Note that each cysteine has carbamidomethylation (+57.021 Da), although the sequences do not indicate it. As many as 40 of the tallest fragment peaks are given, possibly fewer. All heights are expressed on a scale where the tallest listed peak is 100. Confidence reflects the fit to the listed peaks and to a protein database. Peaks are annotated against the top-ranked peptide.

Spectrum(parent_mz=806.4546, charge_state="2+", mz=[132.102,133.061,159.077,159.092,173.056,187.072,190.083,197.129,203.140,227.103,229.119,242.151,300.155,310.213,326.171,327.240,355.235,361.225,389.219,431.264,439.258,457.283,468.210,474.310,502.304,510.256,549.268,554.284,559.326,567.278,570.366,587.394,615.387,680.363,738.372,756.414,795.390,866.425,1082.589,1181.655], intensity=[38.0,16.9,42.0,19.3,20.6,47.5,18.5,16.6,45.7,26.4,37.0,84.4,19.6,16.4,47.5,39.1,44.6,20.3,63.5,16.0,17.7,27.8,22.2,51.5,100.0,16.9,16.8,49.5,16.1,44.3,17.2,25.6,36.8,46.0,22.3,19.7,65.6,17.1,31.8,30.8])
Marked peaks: {"132.102": "y1 +L", "203.140": "y2 +A", "756.414": "y7", "242.151": "b3 +AGL", "355.235": "b4 +I", "502.304": "b5 +F", "615.387": "b6 +I", "1082.589": "b11", "1181.655": "b12 +V", "300.155": "y3-18", "327.240": "a4", "474.310": "a5", "587.394": "a6", "326.171": "internal PEV", "431.264": "internal GLIF", "439.258": "internal PEVI", "510.256": "internal PSPEV", "554.284": "internal PEVID"}
Plausible peptides:
* AGLIFIGPSPEVIDAL, 99%
Mods: none
Molecular formula: C76H122N16O22
Precursor mass error: +1.7 ppm
Share of listed intensity explained: 53%
Source protein: Pyruvate carboxylase (SMACR_05967, A0A8S8ZUM7)
Protein's organism: Sordaria macrospora
Neutral mass: 1610.895 Da
Peptide ends: one end was not made by the enzyme
Order not shown by the fragments: A1-L3, G7-S9, P10-E11, I13-D14

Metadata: The sample was taken from Sordaria macrospora. Sample details: material: mycelium; medium: Sordaria Westergaard's medium with 50 nM biotin and 40 mg/L arginine; time: 4 days growth; treatment: biotin boost 10 µM, 30 min; extract: biotin affinity purification (Strep-Tactin). Enzymatic digestion was performed using trypsin. MS used: Q Exactive HF. Fragments with a clear isotope pattern were recalculated as singly charged ions.